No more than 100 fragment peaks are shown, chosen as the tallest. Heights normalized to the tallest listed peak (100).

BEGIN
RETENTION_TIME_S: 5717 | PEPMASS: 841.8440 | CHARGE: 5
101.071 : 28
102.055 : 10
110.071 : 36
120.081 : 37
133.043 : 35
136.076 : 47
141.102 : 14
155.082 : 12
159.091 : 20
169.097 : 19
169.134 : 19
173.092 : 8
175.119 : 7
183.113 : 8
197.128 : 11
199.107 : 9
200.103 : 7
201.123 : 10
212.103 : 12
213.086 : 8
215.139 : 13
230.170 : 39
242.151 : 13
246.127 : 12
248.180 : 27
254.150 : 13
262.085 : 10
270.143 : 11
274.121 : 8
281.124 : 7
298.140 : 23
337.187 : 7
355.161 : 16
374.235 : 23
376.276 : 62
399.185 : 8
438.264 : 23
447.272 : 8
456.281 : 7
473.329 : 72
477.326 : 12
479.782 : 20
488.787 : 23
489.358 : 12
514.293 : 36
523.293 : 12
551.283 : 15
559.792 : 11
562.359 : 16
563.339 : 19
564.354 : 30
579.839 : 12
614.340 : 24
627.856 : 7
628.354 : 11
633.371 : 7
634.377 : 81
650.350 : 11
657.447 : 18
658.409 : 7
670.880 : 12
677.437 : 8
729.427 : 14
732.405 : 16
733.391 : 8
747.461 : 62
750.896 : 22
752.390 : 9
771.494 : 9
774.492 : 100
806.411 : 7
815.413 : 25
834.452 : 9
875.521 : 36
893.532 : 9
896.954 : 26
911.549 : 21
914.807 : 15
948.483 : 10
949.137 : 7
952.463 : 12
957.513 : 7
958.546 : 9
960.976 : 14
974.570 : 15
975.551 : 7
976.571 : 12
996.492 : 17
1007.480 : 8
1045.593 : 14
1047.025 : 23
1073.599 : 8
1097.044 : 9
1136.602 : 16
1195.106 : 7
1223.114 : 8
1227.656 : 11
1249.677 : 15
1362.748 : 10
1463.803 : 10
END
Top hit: (tmt)-FSVAIQTC(cam)LITPAEGPVVTAQYEC(cam)LGC(cam)VHPISTK(tmt), 0.99
Elemental formula: C181[13C]8H304N44[15N]2O55S3 | Theoretical neutral mass: 4204.1776 Da | Error: +1.4 ppm | Intensity explained: 69% | Observed mass: 4204.184 Da
Ions assigned: 101.071 [Imm-Q], 102.055 [Imm-E], 110.071 [Imm-H], 120.081 [Imm-F], 133.043 [Imm-C(cam)], 136.076 [Imm-Y], 141.102 [internal PA-28], 155.082 [internal GP], 169.097 [internal PA], 169.134 [internal PV-28], 173.092 [internal TA], 183.113 [internal VT-18], 197.128 [internal PV], 199.107 [internal TP], 200.103 [internal AQ], 201.123 [internal VT], 215.139 [internal IT], 230.170 [cleaved tag], 242.151 [internal IQ], 246.127 [internal C(cam)L-28], 254.150 [internal GPV], 262.085 [internal TC(cam)], 270.143 [internal TPA], 274.121 [internal C(cam)L], 298.140 [internal PAE], 355.161 [internal PAEG], 376.276 [y1], 399.185 [internal TPAE], 447.272 [y6-18(2+)], 456.281 [y6(2+)], 477.326 [y2], 551.283 [internal PAEGPV], 563.339 [b3], 564.354 [y3], 614.340 [y9(2+)], 634.377 [b4], 670.880 [y10(2+)], 677.437 [y4], 747.461 [b5], 750.896 [y11(2+)], 774.492 [y5], 806.411 [y12-18(2+)], 815.413 [y12(2+)], 875.521 [b6], 893.532 [y6-18], 896.954 [y13(2+)], 911.549 [y6], 914.807 [y23(3+)], 948.483 [y24(3+)], 952.463 [y14-17(2+)], 958.546 [b7-18], 960.976 [y14(2+)], 976.571 [b7], 996.492 [y15(2+)], 1047.025 [y16(2+)], 1136.602 [b8], 1223.114 [y20(2+)], 1227.656 [y9], 1249.677 [b9], 1362.748 [b10], 1463.803 [b11]

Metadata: Origin (species): Bos taurus. Sample conditions: material: serum; time: 12-24 h after calving; mixed groups: retained placenta and physiologic puerperium samples plus pooled internal standard. The protease here was trypsin. Data acquired on Q Exactive.